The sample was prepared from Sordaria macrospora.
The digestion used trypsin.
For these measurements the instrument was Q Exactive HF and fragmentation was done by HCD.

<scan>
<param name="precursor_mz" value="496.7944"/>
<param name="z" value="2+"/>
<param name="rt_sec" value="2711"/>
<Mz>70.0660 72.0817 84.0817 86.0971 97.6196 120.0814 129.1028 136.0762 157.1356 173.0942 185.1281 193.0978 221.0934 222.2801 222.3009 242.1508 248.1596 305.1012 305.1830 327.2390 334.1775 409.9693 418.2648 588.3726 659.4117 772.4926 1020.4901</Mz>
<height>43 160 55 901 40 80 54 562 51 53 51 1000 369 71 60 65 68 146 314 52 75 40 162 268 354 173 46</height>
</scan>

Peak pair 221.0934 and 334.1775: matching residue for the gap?
The gap equals 113.0841 and corresponds to leucine or isoleucine (L/I), which has a residue mass of 113.0841.

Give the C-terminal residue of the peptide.
Lysine, symbol K.

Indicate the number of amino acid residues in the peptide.
Residue count: 10.

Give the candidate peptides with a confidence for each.
GYLAGLLGTK (99%)

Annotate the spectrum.
imm. K-NH3 at 84.0817; imm. L/I at 86.0971; y(1)-H2O at 129.1028; imm. Y at 136.0762; int LA-CO at 157.1356; int LA at 185.1281; a(2) at 193.0978; b(2) at 221.0934; int LAG at 242.1508; y(2) at 248.1596; y(3) at 305.1830; b(3) at 334.1775; y(4) at 418.2648; y(6) at 588.3726; y(7) at 659.4117; y(8) at 772.4926

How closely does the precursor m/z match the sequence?
The calculated value is m/z 496.7924, and the resulting error is +4.0 ppm.

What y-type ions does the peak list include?
y2, y3, y4, y6, y7 and y8.

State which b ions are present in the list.
b2 and b3.